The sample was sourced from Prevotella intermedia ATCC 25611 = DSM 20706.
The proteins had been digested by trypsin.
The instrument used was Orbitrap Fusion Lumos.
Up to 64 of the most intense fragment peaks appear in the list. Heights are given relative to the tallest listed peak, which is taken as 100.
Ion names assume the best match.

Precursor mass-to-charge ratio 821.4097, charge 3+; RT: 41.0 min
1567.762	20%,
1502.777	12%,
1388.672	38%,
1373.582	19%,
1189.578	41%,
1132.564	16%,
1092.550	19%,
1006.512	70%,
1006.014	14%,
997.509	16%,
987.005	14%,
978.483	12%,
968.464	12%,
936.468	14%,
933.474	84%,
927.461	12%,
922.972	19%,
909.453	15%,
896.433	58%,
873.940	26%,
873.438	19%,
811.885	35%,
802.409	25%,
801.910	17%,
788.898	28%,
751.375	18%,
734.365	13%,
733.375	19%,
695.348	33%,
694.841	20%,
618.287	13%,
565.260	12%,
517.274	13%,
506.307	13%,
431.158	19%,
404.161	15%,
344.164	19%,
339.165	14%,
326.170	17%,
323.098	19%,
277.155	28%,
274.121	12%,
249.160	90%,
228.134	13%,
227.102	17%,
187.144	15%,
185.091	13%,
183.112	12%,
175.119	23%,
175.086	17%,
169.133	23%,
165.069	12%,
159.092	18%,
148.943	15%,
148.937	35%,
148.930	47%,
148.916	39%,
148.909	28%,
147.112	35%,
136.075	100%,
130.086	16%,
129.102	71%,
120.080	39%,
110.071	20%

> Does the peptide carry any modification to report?
Yes, report oxidation on M3 and methylation on E7.

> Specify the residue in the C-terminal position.
Lysine, written K.

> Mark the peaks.
147.11 y(1), 733.38 y(7), 896.43 y(8), 1132.56 y(10), 1189.58 y(11), 1388.67 y(13), 694.84 y(13)++, 751.38 y(14)++, 801.91 y(15)++, 873.44 y(16)++, 922.97 y(17)++, 987.01 y(18)++, 618.29 b(5), 734.37 b(13)++, 129.10 y(1)-H2O, 130.09 y(1)-NH3, 978.48 y(9)-NH3, 344.16 b(3)-H2O, 187.14 a(2), 404.16 internal M[Oxidation]QQ, 110.07 imm H, 136.08 imm Y, 695.35 y(13)++ isotope, 802.41 y(15)++ isotope, 873.94 y(16)++ isotope

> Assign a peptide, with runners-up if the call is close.
LTM[Oxidation]QQVE[Methyl]TIAQGHVYTGEDALK, probability 0.90